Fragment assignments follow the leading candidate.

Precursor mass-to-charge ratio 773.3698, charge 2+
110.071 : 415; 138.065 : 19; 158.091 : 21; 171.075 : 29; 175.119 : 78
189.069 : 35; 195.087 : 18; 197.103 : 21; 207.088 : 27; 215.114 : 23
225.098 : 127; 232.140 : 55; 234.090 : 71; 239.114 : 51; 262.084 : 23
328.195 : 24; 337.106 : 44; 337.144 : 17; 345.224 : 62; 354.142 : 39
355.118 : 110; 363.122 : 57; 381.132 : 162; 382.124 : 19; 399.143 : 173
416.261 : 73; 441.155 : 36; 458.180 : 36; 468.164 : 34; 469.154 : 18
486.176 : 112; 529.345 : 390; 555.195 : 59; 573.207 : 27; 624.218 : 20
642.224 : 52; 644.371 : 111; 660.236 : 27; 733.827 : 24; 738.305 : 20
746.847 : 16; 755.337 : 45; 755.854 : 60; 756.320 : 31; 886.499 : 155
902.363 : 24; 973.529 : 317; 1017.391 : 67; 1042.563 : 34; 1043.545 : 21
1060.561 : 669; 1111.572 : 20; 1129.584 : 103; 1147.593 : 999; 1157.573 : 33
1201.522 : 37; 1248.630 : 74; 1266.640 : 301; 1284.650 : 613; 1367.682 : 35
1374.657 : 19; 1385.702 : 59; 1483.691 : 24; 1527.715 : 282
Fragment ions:
- 175.119: y1 +R
- 232.140: y2 +G
- 345.224: y3 +L
- 416.261: y4 +A
- 529.345: y5 +L
- 644.371: y6 +D
- 886.499: y8 +IE
- 973.529: y9 +S
- 1060.561: y10 +S
- 1147.593: y11 +S
- 1284.650: y12 +H
- 1385.702: y13 +T
- 262.084: b2 +C(+57.02)T
- 399.143: b3 +H
- 486.176: b4 +S
- 573.207: b5 +S
- 660.236: b6 +S
- 902.363: b8 +IE
- 1017.391: b9 +D
- 1201.522: b11 +LA
- 158.091: y1-17
- 215.114: y2-17
- 328.195: y3-17
- 1129.584: y11-18
- 1266.640: y12-18
- 1367.682: y13-18
- 381.132: b3-18
- 468.164: b4-18
- 555.195: b5-18
- 642.224: b6-18
- 234.090: a2
- 458.180: a4
- 197.103: int HS-28
- 207.088: int HS-18
- 225.098: int HS
- 239.114: int TH
- 110.071: imm H
Best candidate: C(+57.02)THSSSIEDLALGR [high]
Modifications: carbamidomethylation on C1
Formula: C62H104N20O24S
Monoisotopic mass: 1544.7253 Da
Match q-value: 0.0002
Neutral mass: 1544.725 Da

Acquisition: The digestion used trypsin. For these measurements the instrument was Orbitrap Fusion Lumos.